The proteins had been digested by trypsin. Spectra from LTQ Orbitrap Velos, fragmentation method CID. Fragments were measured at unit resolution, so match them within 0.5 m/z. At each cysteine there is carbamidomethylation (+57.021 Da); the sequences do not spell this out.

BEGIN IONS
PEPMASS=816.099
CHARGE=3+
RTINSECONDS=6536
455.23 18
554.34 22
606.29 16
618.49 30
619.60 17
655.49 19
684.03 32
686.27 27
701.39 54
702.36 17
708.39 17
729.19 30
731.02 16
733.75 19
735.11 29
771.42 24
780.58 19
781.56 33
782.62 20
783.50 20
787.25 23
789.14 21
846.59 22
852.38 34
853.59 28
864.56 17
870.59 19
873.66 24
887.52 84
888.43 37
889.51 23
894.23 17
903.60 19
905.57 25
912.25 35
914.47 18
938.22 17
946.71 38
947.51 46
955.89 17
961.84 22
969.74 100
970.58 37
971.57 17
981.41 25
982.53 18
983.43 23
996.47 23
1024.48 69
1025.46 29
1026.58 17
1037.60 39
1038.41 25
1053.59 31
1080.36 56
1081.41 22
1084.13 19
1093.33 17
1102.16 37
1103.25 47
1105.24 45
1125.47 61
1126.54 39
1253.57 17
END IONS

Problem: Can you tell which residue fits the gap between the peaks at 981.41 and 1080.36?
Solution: The observed gap, 98.95, agrees with the residue mass of valine (V), 99.07.

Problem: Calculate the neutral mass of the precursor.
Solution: Subtract 1.00728 from the m/z and multiply the result by 3: 2445.275 Da.

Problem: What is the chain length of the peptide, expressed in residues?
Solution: It contains 22 residues.

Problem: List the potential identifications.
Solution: SGVEK(+8.01)DLDEVLQTHSVFVNVSK(+8.01)
Assignment confidence: 99%

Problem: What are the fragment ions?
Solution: y4 at 455.23; y5 at 554.34; y6 at 701.39; y8 at 887.52; y9 at 1024.48; y10 at 1125.47; y11 at 1253.57; y12++ at 684.03; y16++ at 912.25; y17++ at 969.74; y18++ at 1037.60; y19++ at 1102.16; b8 at 852.38; b9 at 981.41; b10 at 1080.36; b14++ at 780.58; b16++ at 873.66; b18++ at 996.47; b19++ at 1053.59; b20++ at 1103.25; b6-H2O at 606.29; b14-H2O++ at 771.42; b16-H2O++ at 864.56; y6 M+1 at 702.36; y8 M+1 at 888.43; b9 M+1 at 982.53; y9 M+1 at 1025.46; b10 M+1 at 1081.41; y10 M+1 at 1126.54

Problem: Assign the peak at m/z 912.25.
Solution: Ion y16++ is the peak at m/z 912.25: the last 16 residues (LDEVLQTHSVFVNVSK), charge 2+.